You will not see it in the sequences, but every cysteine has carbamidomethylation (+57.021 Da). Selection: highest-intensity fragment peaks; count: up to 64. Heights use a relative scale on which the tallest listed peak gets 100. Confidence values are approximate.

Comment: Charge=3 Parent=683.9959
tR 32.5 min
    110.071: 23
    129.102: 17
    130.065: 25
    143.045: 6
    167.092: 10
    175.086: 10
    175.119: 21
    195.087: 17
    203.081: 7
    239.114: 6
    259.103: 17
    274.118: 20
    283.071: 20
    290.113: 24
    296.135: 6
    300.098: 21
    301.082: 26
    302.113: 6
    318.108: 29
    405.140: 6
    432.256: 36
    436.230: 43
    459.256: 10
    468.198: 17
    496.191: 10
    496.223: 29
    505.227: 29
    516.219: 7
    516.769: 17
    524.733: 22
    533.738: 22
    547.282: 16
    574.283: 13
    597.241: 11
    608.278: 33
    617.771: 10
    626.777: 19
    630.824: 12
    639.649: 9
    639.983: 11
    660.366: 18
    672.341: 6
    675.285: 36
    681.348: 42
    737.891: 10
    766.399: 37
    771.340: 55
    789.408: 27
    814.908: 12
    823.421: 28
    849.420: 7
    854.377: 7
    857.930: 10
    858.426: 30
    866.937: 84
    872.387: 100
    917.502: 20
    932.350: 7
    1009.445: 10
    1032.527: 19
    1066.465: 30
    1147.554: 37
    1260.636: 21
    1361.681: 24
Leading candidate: DW[Oxidation]SNGLTLDDKEIDKER
Certainty: 75%
Matched peaks:
175.12 y1
259.10 SNG internal
290.11 a2
300.10 b2-H2O
318.11 b2
405.14 b3
432.26 y3
459.26 y7 2+
516.77 y8 2+
547.28 y4
574.28 y9 2+
630.82 y10 2+
660.37 y5
672.34 y11-H2O 2+
681.35 y11 2+
737.89 y12 2+
766.40 y13 2+
789.41 y6
814.91 y14-NH3 2+
823.42 y14 2+
857.93 y15-H2O 2+
858.43 y15-NH3 2+
866.94 y15 2+
917.50 y7
1032.53 y8
1147.55 y9
1260.64 y10
1361.68 y11

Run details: Species of origin: Prevotella intermedia ATCC 25611 = DSM 20706. Conditions of this sample: strain: ATCC 25611; medium: brain-heart infusion and tryptic soy broth with hemin, vitamin K and cysteine; time: 24 h growth. Peptides were generated by digestion with trypsin. Recorded on Orbitrap Fusion Lumos.